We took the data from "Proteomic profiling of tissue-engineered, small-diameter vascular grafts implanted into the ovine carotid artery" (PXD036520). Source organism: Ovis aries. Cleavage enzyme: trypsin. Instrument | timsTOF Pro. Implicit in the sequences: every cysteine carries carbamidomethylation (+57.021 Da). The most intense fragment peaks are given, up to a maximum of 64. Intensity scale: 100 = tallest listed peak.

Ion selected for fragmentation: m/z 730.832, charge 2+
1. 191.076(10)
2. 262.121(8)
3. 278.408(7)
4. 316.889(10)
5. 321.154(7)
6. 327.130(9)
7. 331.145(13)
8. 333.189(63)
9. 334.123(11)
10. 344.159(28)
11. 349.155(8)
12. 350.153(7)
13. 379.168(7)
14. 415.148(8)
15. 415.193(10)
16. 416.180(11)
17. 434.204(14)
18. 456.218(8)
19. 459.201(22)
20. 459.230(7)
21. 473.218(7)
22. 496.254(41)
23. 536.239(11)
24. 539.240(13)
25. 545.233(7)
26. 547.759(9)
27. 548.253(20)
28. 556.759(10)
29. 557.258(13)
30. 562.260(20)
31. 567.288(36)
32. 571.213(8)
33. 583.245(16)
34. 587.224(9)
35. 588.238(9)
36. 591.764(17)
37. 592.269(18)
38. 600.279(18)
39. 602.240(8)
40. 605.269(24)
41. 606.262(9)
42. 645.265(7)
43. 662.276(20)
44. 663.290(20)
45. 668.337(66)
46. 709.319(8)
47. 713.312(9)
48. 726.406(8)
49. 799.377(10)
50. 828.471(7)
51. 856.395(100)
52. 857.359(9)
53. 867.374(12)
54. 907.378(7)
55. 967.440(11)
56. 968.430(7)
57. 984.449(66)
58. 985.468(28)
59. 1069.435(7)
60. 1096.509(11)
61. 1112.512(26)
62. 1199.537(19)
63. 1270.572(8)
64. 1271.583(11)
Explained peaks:
* 333.189 = y3+
* 496.254 = y4+
* 567.288 = y5+
* 668.337 = y6+
* 799.377 = y7+
* 856.395 = y8+
* 984.449 = y9+
* 1112.512 = y10+
* 556.759 = y10++
* 1199.537 = y11+
* 600.279 = y11++
* 1270.572 = y12+
* 262.121 = b2+
* 349.155 = b3+
* 605.269 = b5+
* 662.276 = b6+
* 967.440 = y9-NH3+
* 547.759 = y10-H2O++
* 548.253 = y10-NH3++
* 591.764 = y11-NH3++
* 331.145 = b3-H2O+
* 459.201 = b4-H2O+
* 588.238 = b5-NH3+
* 645.265 = b6-NH3+
* 321.154 = a3+
* 344.159 = int. SQQ
* 415.193 = int. ASQQ
* 557.258 = y10++ isotope
* 592.269 = y11-NH3++ isotope
* 1271.583 = y12+ isotope
Peptide: (+43.01)-FASQQGMTAYGTR
Confidence: more likely than not